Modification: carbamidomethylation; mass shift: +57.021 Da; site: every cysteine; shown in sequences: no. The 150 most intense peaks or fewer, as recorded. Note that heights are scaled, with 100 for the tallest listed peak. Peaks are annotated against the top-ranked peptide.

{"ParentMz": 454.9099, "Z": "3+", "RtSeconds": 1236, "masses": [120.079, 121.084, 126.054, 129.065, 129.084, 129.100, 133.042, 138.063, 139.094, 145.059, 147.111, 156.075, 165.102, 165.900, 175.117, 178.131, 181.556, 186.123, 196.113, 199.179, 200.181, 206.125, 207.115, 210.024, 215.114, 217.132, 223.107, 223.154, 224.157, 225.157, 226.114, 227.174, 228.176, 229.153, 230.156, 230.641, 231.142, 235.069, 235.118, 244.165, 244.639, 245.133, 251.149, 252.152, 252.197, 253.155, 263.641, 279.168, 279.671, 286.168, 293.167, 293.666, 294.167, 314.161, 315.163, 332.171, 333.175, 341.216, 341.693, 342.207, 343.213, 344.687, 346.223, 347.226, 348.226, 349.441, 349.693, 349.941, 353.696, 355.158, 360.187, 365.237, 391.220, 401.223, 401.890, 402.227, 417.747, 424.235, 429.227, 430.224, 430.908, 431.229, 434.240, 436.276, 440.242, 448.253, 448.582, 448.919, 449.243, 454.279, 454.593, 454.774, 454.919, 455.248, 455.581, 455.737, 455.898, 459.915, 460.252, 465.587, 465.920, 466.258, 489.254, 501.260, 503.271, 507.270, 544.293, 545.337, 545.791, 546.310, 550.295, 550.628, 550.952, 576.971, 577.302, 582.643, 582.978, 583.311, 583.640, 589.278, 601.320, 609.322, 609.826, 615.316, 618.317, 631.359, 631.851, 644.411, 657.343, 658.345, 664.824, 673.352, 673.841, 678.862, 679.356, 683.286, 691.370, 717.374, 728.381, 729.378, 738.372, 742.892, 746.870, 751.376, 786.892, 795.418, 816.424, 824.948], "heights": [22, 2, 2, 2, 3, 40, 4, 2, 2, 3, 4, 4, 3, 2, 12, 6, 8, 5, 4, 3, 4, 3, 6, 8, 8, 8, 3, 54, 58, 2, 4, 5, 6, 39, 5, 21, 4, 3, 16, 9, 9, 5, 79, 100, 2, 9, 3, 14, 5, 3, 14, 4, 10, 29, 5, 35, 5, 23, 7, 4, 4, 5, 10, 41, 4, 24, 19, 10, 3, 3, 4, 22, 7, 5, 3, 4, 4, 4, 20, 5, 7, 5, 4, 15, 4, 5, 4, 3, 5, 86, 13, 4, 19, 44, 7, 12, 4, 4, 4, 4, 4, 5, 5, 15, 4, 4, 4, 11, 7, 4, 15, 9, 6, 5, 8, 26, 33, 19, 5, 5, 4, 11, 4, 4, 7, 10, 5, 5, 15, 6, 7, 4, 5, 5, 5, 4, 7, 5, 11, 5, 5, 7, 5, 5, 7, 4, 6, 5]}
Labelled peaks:
147.111  y1
244.165  y2
341.216  y3
657.343  y6
728.381  y7
545.791  y10++
145.059  b2
360.187  b4
353.696  b7++
129.100  y1-H2O
601.320  y11-NH3++
489.254  b5-H2O
618.317  b6-NH3
344.687  b7-H2O++
449.243  precursor-NH3+++
120.079  immonium F
133.042  immonium C(cam)
121.084  immonium F 13C
658.345  y6 13C
729.378  y7 13C
Interpretation: SGKSFKAGVCPPK (confidence 90%)
PTMs: only the fixed ones | Error: -3.4 ppm | Share of listed intensity explained: 11% | Cleavages seen: 8 of 12 | From protein: Antileukoproteinase (SLPI, P03973) | Residues the ladder does not order: S1-G2, F5-K6, G8-C10

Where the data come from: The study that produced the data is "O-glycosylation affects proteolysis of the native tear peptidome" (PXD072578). Source species: Homo sapiens. No protease step here; the peptides were measured undigested. Which instrument and fragmentation? Orbitrap Eclipse and HCD.